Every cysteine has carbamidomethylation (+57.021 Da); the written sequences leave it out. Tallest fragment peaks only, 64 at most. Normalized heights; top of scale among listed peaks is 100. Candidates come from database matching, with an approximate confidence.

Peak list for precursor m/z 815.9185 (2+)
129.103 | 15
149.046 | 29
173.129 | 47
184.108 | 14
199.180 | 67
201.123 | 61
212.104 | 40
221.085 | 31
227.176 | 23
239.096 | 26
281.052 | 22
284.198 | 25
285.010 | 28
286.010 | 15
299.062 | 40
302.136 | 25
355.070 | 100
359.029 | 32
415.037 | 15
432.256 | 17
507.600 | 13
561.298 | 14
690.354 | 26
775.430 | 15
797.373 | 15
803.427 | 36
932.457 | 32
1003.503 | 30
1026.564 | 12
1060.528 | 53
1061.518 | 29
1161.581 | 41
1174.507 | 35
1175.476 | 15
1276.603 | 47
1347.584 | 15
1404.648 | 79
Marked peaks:
ion	m/z
a2	199.180
b2	227.176
b3	284.198
y4	432.256
y5	561.298
y6	690.354
y7	803.427
y8	932.457
y9	1003.503
y10	1060.528
y11	1161.581
y12	1276.603
y14	1404.648
Top hit: ILGADTGAELEETGRV
Match probability: 99%
Mods: none
Elemental formula: C68H115N19O27
Matched intensity: 42%
From protein: ATP synthase subunit alpha (atp5fa1, Q08BA1)
Organism: Danio rerio
Measured neutral mass: 1629.822 Da

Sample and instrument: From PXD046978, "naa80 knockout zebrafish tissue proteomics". The material is from Danio rerio. The sample: material: gut; genotype: wild type. Cleaved with trypsin. Instrument and fragmentation method: Orbitrap Exploris 480, HCD.